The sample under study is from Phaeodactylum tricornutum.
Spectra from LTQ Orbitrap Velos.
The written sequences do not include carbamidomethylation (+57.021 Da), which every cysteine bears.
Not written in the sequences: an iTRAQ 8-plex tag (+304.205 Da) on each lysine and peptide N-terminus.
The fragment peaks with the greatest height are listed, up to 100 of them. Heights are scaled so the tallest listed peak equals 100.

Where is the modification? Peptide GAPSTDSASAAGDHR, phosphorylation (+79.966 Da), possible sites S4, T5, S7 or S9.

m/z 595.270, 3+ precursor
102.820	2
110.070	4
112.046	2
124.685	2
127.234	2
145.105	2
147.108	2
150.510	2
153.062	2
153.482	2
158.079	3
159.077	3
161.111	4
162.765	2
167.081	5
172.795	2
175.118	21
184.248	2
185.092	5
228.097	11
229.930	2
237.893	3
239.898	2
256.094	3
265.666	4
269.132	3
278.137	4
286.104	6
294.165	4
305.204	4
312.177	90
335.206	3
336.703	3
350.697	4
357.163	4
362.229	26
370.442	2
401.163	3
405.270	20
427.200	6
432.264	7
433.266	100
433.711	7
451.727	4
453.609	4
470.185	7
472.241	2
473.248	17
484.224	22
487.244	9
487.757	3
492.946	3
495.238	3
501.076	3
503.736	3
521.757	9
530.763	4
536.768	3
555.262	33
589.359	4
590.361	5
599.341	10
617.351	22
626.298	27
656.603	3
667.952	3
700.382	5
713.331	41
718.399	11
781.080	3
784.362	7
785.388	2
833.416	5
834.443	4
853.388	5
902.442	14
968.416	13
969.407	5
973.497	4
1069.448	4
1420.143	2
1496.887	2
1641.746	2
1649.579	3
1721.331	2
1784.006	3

With the modification at S7, the peptide reads GAPSTDS[Phospho]ASAAGDHR. With the modification on S7 there is a fit to b5 at 718.399 and b6 at 833.416; with it on T5 there is not. Ion(s) y7++ at 357.163, y7 at 713.331 and y8 at 784.362: match for S7, no match for S9. Putting the modification on S7 matches b4 at 617.351, b5 at 718.399 and b6 at 833.416; putting it on S4 does not.

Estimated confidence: firm, 99%
Annotation: {"110.070": "imm H", "159.077": "int AS", "167.081": "int PS-H2O", "175.118": "y1", "185.092": "int PS", "269.132": "y5-H2O++", "278.137": "y5++", "294.165": "y2-H2O", "312.177": "y2", "357.163": "y7++", "362.229": "b1", "401.163": "int PSTD", "405.270": "a2", "427.200": "y3", "433.266": "b2", "484.224": "y4", "555.262": "y5", "589.359": "a4", "599.341": "b4-H2O", "617.351": "b4", "626.298": "y6", "700.382": "b5-H2O", "713.331": "y7", "718.399": "b5", "784.362": "y8", "833.416": "b6", "853.388": "y9-H3PO4", "902.442": "b7-H3PO4", "968.416": "y10-H3PO4", "969.407": "y10-H3PO4 isotope", "973.497": "b8-H3PO4", "1069.448": "y11-H3PO4"}